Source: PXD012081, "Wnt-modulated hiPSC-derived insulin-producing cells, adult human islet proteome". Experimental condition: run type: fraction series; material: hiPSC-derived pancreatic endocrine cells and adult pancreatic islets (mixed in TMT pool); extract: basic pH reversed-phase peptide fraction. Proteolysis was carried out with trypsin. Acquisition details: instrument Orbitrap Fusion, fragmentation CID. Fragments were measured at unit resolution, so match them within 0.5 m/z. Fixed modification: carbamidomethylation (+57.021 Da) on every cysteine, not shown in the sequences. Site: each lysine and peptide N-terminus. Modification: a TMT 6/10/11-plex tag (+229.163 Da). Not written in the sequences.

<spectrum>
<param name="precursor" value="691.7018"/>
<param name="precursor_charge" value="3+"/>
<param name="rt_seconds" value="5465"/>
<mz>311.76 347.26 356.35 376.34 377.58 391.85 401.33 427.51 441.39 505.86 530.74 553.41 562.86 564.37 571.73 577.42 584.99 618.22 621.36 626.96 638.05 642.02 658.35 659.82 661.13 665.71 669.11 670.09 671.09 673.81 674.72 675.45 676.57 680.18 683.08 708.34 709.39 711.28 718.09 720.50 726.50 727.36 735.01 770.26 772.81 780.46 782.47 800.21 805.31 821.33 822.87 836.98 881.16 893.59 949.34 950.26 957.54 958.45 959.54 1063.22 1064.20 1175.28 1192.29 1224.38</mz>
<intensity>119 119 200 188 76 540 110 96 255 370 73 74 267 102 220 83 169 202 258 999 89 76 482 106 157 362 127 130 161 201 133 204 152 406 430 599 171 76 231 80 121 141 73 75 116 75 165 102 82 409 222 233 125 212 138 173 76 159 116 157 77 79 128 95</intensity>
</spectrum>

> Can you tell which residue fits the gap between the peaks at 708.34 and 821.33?
The difference is 112.99, which corresponds to leucine or isoleucine (L/I), residue mass 113.08.

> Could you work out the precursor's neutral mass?
The neutral mass is 2072.084 Da, from (m/z − 1.00728) × 3.

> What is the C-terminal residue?
R, arginine.

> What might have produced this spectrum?
ADHSAAVENQLSGYLLR (99%)

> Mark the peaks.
[(401.33, "y3"), (564.37, "y4"), (621.36, "y5"), (708.34, "y6"), (821.33, "y7"), (949.34, "y8"), (711.28, "b5"), (356.35, "b5(2+)"), (782.47, "b6"), (391.85, "b6(2+)"), (441.39, "b7(2+)"), (505.86, "b8(2+)"), (562.86, "b9(2+)"), (626.96, "b10(2+)"), (683.08, "b11(2+)"), (727.36, "b12(2+)"), (836.98, "b14(2+)"), (893.59, "b15(2+)"), (950.26, "b16(2+)"), (709.39, "y6 13C")]